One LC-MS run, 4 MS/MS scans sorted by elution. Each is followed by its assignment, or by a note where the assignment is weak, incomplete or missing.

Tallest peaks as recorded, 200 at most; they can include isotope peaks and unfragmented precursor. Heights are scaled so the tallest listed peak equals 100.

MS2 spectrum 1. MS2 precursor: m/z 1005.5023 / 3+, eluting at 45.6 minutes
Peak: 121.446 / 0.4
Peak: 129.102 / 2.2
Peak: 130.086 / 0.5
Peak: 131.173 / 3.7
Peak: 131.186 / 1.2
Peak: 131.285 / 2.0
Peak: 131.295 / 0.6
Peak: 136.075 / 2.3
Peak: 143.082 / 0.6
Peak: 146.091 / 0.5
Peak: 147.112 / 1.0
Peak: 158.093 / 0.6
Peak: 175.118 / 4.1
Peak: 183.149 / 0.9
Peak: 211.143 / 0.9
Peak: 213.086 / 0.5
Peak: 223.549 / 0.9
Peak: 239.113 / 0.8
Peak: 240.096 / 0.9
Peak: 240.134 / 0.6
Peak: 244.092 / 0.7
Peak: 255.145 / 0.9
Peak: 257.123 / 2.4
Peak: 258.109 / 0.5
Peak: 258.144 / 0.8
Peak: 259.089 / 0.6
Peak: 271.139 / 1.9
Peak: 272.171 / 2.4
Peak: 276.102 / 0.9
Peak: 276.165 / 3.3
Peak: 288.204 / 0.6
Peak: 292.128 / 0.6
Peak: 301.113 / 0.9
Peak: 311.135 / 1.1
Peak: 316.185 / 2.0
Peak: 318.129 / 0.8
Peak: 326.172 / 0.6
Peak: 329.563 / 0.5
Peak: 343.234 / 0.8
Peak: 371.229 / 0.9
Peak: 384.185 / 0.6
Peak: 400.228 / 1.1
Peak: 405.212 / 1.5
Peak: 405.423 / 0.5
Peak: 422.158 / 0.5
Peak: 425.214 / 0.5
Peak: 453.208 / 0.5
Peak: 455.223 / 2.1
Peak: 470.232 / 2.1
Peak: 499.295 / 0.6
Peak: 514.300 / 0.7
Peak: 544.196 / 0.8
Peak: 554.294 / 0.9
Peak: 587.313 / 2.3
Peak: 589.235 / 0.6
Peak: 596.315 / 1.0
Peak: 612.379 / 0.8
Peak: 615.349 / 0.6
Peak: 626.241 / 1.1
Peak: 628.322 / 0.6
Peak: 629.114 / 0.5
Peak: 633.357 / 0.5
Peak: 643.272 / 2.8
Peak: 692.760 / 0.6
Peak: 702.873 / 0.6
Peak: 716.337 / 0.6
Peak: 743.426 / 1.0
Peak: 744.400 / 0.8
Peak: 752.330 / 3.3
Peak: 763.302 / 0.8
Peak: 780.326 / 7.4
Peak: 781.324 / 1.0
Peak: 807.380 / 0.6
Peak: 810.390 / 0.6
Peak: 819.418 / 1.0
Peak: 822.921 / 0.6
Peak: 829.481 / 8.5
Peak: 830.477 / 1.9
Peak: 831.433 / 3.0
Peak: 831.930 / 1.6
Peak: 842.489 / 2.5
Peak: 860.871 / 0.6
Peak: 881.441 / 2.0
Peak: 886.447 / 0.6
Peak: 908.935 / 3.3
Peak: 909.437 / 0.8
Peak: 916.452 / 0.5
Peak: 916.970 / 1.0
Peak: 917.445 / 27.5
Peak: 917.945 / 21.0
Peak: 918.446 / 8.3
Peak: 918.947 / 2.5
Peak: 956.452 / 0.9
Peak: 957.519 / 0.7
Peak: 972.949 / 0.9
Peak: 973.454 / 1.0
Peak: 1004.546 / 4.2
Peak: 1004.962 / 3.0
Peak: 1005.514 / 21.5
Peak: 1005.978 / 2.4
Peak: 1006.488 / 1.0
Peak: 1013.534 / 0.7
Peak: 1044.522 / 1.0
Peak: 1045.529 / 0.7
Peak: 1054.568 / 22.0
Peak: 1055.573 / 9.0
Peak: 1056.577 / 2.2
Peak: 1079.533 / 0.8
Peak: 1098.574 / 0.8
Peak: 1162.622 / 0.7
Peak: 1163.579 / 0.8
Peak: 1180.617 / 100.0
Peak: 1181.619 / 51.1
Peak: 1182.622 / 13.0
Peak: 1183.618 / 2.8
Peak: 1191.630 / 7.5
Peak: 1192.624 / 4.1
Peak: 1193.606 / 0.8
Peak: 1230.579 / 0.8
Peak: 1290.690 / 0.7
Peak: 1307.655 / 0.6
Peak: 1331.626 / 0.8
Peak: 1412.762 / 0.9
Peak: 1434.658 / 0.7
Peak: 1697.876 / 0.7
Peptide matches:
* AAQQAASSSGQGQQAQTPTGIKDEKLDPLS selected as M+2 (low, 60%)
Measured neutral mass: 3013.485 Da (M+2 peak)
Matched peaks:
470.232: b5
316.185: y3
271.139: b3
1412.762: y13
1013.534: y19++
1307.655: y26++
143.082: b2
916.452: y8
453.208: b5-NH3

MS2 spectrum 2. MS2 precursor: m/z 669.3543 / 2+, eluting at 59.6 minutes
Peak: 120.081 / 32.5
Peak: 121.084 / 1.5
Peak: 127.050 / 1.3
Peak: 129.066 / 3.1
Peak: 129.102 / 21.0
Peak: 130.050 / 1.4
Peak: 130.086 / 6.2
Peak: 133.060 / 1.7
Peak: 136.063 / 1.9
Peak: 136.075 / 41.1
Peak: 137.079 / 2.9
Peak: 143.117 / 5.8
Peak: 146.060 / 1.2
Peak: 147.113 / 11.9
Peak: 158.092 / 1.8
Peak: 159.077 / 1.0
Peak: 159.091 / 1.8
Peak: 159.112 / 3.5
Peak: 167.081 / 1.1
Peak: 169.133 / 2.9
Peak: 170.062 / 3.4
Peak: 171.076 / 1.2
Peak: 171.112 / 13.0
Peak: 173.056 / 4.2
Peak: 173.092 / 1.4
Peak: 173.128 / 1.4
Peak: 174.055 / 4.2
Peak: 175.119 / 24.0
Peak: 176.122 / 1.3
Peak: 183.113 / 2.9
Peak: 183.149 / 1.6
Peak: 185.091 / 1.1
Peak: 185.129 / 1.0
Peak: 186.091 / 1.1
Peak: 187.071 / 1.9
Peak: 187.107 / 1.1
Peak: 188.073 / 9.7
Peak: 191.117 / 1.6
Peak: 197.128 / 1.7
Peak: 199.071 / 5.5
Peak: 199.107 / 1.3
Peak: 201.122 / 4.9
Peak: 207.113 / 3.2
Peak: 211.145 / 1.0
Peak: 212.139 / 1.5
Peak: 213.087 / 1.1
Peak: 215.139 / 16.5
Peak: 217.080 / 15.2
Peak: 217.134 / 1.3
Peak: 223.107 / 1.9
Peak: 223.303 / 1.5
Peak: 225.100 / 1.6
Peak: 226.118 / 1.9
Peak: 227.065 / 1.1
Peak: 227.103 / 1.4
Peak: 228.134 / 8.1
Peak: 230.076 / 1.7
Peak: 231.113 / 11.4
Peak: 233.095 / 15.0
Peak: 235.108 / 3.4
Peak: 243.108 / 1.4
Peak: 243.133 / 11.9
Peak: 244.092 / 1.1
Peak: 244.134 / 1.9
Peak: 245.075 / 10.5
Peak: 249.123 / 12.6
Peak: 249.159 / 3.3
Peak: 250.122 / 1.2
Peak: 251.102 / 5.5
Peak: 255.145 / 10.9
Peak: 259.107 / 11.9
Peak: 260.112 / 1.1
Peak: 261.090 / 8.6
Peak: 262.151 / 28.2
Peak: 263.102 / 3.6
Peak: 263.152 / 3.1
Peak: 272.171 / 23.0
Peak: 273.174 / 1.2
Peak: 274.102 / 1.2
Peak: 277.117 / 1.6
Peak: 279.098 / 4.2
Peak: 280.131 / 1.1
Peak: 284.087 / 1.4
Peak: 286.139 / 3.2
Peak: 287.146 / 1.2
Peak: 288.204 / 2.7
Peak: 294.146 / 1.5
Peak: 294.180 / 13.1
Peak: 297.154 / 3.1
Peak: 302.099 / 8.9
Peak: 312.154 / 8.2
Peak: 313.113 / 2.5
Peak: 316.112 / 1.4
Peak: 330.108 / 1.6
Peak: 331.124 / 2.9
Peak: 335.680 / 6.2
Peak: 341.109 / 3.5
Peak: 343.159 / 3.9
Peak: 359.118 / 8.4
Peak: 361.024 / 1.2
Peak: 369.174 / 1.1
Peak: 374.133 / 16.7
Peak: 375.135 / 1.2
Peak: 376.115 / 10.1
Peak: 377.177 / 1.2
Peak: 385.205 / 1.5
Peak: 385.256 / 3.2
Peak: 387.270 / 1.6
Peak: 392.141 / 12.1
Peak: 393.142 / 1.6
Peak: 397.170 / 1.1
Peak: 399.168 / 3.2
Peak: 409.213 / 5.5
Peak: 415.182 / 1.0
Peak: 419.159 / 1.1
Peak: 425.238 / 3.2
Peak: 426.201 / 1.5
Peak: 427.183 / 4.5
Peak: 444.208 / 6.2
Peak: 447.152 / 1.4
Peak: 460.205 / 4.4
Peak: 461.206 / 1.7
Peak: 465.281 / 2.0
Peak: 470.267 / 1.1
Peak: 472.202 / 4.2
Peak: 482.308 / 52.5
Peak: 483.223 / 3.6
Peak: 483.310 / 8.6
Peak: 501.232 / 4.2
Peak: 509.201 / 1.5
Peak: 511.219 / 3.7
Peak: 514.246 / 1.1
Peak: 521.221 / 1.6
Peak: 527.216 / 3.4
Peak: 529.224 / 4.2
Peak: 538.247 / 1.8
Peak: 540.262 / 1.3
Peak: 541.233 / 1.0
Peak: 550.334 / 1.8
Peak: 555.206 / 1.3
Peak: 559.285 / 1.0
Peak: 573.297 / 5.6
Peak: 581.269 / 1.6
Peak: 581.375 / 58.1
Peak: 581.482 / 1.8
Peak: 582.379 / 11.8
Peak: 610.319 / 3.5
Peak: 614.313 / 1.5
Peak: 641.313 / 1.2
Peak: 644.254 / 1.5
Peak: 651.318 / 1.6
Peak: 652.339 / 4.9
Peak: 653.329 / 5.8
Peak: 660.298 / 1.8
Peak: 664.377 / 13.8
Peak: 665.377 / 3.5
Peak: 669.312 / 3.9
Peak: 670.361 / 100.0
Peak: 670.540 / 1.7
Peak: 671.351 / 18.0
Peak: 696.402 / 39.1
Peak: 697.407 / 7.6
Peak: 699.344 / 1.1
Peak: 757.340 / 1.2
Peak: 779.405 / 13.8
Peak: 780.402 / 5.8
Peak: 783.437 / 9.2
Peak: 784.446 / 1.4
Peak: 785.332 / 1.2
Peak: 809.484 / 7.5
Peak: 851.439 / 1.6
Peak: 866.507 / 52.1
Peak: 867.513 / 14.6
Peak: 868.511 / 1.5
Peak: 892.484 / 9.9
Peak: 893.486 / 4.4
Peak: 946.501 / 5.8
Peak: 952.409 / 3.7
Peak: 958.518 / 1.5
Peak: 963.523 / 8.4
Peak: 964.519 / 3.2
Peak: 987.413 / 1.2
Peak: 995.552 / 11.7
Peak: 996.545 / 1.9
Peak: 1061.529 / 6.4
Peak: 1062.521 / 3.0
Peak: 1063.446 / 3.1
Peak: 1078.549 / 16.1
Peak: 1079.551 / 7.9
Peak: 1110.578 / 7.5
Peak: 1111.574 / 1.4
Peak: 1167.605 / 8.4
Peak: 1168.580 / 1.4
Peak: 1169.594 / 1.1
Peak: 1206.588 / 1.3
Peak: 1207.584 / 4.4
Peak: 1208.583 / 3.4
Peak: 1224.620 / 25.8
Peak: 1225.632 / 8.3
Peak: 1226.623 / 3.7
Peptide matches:
* IGGN[Deamidated]EGIDVPIPR (very high, 99%)
Protein match: Far upstream element-binding protein 1 (Fubp1, Q91WJ8) | Measured neutral mass: 1336.694 Da
Matched peaks:
581.375: y5
482.308: y4
866.507: y8
696.402: y6
1224.620: y12
175.119: y1
272.171: y2
867.513: y8 iso1
171.112: b2
582.379: y5 iso1
995.552: y9
255.145: y2-NH3
302.099: internal GN[Deamidated]E
483.310: y4 iso1
1167.605: y11
359.118: internal GGN[Deamidated]E
1225.632: y12 iso1
312.154: internal DVP
228.134: b3
697.407: y6 iso1
1110.578: y10
809.484: y7
444.208: a5
143.117: a2
1207.584: y12-NH3
501.232: a6
529.224: b6
472.202: b5
343.159: b4
511.219: b6-H2O
1208.583: y12-NH3 iso1
286.139: internal GID
385.256: y3
425.238: internal IDVP
465.281: y4-NH3
158.092: y1-NH3
230.076: internal GGN[Deamidated]
868.511: y8 iso2
385.205: internal GIDV
284.087: internal GN[Deamidated]E-H2O
1111.574: y10 iso1
176.122: y1 iso1
273.174: y2 iso1
287.146: internal GID iso1
757.340: b8
415.182: internal N[Deamidated]EGI

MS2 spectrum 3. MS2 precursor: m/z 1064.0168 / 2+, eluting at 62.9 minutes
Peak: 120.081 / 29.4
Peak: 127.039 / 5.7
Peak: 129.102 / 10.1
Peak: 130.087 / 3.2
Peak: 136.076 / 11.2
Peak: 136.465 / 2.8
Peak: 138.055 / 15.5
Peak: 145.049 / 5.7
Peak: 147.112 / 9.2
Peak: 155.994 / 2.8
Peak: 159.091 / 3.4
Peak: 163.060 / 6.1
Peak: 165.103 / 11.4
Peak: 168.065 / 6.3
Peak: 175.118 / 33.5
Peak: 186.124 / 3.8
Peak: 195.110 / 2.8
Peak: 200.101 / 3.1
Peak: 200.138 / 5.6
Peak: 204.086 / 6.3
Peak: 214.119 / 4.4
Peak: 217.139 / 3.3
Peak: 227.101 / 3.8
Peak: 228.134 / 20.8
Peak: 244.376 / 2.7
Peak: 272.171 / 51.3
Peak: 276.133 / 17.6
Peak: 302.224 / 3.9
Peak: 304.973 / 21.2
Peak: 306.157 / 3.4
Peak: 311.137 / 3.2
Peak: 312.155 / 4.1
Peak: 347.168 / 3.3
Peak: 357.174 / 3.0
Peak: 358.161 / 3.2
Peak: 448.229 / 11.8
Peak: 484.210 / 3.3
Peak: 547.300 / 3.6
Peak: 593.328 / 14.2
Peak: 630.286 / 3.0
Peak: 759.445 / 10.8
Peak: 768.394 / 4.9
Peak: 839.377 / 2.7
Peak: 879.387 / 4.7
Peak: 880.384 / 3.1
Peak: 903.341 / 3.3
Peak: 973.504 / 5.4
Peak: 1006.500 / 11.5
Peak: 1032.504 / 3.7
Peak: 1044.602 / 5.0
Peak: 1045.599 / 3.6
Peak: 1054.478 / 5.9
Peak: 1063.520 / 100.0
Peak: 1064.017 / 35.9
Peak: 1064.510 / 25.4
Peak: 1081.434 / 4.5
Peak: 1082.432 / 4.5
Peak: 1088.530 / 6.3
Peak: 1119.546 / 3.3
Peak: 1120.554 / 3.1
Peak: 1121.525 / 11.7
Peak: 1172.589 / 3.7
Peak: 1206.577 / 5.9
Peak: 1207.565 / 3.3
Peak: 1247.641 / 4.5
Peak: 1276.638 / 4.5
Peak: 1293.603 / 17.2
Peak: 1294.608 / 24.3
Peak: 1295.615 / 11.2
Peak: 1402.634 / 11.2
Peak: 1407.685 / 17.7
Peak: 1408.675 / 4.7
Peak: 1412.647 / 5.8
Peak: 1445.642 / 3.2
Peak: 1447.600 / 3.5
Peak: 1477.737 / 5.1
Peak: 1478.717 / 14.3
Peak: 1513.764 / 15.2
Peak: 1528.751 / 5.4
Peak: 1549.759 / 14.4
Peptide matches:
* FQATEAALSSSQEEVVC[Carbamidomethyl]LR selected as M+2 (very high, 98%)
Measured neutral mass: 2126.019 Da (M+2 peak)
Matched peaks:
175.118: y1
120.081: F immonium
1294.608: y11 iso1
276.133: b2
1293.603: y11
448.229: y3
1295.615: y11 iso2
1206.577: y10
1477.737: y13
1032.504: y8
547.300: y4
1119.546: y9
347.168: b3
358.161: internal EEV
1120.554: y9 iso1
630.286: b6-H2O

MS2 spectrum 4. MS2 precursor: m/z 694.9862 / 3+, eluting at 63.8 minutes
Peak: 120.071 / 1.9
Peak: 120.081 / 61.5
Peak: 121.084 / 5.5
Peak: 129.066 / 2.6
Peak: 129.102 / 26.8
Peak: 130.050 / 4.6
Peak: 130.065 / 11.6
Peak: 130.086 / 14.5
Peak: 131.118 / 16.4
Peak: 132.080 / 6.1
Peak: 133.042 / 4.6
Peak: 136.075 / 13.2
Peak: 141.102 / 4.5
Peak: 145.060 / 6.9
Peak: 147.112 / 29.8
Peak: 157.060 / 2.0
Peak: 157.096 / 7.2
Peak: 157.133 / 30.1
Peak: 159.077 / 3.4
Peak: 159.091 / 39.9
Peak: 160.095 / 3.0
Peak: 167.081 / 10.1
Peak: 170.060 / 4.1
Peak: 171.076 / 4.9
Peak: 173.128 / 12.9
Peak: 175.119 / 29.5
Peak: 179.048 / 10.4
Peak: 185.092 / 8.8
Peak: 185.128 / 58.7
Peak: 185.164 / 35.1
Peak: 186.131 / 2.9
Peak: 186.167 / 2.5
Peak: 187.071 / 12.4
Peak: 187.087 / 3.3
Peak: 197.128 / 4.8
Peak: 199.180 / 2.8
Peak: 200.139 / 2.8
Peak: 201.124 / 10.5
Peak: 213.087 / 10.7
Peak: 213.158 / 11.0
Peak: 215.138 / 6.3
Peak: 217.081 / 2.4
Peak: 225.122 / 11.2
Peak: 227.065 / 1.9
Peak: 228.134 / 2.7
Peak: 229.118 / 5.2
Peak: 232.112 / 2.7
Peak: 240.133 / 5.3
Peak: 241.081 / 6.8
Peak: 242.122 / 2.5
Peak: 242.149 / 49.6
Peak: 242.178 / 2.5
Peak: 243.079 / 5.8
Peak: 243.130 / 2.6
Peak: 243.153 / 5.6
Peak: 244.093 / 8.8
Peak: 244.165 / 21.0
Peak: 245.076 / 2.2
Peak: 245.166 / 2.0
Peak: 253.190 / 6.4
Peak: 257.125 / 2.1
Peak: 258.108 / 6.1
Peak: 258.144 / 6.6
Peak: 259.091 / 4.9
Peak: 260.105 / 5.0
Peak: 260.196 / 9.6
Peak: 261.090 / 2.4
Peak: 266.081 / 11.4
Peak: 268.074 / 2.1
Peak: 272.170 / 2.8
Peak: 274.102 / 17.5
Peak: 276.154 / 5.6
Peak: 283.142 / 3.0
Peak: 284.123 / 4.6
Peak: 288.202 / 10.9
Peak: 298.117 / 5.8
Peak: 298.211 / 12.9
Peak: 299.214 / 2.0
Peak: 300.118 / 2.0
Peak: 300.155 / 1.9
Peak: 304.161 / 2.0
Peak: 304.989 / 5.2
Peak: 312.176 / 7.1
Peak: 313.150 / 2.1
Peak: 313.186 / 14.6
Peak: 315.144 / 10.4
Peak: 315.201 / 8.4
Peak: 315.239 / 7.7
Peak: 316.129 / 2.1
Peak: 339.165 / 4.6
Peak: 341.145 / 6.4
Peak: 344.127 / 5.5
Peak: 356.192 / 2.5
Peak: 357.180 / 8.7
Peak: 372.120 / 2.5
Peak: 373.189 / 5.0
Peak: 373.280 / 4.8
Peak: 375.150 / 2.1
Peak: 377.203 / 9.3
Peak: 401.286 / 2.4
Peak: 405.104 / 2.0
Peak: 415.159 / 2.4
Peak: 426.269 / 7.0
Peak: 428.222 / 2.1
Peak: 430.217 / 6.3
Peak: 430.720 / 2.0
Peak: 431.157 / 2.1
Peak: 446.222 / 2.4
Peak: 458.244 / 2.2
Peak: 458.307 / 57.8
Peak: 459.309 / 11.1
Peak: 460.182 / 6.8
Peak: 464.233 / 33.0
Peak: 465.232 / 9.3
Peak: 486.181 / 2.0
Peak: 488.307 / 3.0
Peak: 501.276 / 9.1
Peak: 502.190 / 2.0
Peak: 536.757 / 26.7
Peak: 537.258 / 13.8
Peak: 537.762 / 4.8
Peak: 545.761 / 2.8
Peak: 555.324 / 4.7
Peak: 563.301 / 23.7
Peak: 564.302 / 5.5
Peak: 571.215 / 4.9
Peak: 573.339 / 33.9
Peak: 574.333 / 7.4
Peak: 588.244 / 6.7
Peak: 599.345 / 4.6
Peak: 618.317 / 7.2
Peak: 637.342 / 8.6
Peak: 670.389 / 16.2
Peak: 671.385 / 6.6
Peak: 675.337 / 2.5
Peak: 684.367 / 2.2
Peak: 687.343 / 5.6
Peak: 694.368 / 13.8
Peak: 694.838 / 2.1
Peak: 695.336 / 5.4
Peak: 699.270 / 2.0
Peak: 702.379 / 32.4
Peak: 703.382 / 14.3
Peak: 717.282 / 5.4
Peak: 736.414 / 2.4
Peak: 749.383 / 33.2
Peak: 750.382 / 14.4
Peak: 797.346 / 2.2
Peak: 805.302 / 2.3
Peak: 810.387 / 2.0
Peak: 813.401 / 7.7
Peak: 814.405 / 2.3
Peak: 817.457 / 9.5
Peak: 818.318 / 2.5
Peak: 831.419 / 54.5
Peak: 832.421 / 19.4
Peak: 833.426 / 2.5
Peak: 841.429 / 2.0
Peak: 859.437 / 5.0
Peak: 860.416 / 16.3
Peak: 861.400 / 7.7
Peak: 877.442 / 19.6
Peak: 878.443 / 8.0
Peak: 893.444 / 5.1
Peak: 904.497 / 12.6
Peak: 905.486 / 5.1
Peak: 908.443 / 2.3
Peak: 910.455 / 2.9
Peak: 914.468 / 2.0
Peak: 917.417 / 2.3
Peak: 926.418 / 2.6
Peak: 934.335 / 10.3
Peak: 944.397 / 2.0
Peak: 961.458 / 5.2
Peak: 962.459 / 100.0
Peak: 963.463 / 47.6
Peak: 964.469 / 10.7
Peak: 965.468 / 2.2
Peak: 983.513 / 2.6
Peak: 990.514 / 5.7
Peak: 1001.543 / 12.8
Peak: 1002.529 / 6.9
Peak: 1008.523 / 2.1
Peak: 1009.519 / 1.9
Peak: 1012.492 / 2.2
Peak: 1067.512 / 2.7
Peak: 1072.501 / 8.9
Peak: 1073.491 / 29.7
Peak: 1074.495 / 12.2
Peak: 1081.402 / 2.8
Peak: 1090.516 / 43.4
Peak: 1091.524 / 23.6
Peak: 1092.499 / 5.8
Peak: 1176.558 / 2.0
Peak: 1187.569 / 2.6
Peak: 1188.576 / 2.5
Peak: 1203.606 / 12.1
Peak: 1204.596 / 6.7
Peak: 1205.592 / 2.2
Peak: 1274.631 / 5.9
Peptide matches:
* SGEWQETSGEIQWVSTEK selected as M+2 (very high, 99%)
Protein match: Wings apart-like protein homolog (Wapl, Q65Z40) | Measured neutral mass: 2081.937 Da (M+2 peak)
Matched peaks:
159.091: W immonium
749.383: y6
464.233: y4
147.112: y1
129.102: y1-H2O
563.301: y5
877.442: y7
274.102: b3
860.416: y7-NH3
130.086: y1-NH3
750.382: y6 iso1
377.203: y3
465.232: y4 iso1
878.443: y7 iso1
145.060: b2
460.182: b4
588.244: b5
258.144: y2-H2O
430.217: y7-H2O++
990.514: y8
276.154: y2
564.302: y5 iso1
717.282: b6
859.437: y7-H2O
571.215: b5-NH3
160.095: W immonium iso1
818.318: b7
446.222: y4-H2O
430.720: y7-H2O++ iso1
699.270: b6-H2O

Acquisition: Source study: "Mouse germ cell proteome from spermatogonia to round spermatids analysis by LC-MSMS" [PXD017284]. This sample is of Mus musculus origin. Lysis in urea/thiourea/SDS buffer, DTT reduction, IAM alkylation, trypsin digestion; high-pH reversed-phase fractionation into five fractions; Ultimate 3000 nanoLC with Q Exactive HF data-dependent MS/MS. Conditions of this sample: material: male germ cells; time: round spermatids; fraction: fraction 1. The protease used was trypsin. Instrument: Q Exactive HF, HCD.